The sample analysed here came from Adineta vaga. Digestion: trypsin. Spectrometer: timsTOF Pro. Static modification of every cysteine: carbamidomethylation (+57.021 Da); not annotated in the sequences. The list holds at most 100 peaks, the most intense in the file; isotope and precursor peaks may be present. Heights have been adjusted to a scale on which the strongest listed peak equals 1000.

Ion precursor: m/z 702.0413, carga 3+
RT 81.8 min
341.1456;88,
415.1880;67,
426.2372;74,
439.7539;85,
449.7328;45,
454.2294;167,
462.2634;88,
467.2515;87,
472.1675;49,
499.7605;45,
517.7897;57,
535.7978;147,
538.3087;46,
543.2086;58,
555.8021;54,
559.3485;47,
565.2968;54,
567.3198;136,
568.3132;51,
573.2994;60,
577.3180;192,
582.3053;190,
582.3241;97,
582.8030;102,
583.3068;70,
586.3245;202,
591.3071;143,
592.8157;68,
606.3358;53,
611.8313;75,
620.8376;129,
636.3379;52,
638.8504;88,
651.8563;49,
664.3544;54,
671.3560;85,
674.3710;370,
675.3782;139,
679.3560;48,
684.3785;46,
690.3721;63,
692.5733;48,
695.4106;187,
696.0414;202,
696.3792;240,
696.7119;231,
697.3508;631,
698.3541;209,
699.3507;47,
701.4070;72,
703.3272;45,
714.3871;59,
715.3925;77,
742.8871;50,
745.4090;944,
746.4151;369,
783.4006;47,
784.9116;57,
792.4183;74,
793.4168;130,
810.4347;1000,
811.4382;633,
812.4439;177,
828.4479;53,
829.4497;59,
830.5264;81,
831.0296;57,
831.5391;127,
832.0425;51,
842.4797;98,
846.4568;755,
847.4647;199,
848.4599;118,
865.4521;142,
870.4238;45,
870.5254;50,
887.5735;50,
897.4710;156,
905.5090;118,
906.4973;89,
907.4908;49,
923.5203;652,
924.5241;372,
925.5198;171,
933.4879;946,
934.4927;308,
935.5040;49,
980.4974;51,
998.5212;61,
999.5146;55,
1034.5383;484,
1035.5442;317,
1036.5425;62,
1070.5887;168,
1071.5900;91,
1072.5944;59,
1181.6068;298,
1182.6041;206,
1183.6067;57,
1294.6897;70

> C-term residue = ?
Lysine, K.

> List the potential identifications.
DLKPENLLFTSTADDAILK, probability 99%

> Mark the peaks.
559.3485 [y5]; 674.3710 [y6]; 745.4090 [y7]; 846.4568 [y8]; 933.4879 [y9]; 467.2515 [y9++]; 1034.5383 [y10]; 1181.6068 [y11]; 591.3071 [y11++]; 1294.6897 [y12]; 583.3068 [y16+++]; 697.3508 [b6]; 810.4347 [b7]; 923.5203 [b8]; 462.2634 [b8++]; 1070.5887 [b9]; 535.7978 [b9++]; 586.3245 [b10++]; 828.4479 [y8-H2O]; 582.3053 [y11-H2O++]; 865.4521 [y16-H2O++]; 565.2968 [b5-H2O]; 792.4183 [b7-H2O]; 793.4168 [b7-NH3]; 905.5090 [b8-H2O]; 906.4973 [b8-NH3]; 577.3180 [b10-H2O++]; 620.8376 [b11-H2O++]; 671.3560 [b12-H2O++]; 696.0414 [p-H2O+++]; 341.1456 [internal-PEN]; 454.2294 [internal-PENL]; 714.3871 [internal-PENLLF]; 582.8030 [y11-H2O++ iso1]; 675.3782 [y6 iso1]; 696.3792 [p-H2O+++ iso1]; 696.7119 [p-H2O+++ iso2]; 698.3541 [b6 iso1]; 746.4151 [y7 iso1]; 811.4382 [b7 iso1]; 812.4439 [b7 iso2]; 847.4647 [y8 iso1]; 924.5241 [b8 iso1]; 925.5198 [b8 iso2]; 934.4927 [y9 iso1]; 935.5040 [y9 iso2]; 1035.5442 [y10 iso1]; 1036.5425 [y10 iso2]; 1071.5900 [b9 iso1]; 1072.5944 [b9 iso2]; 1182.6041 [y11 iso1]; 1183.6067 [y11 iso2]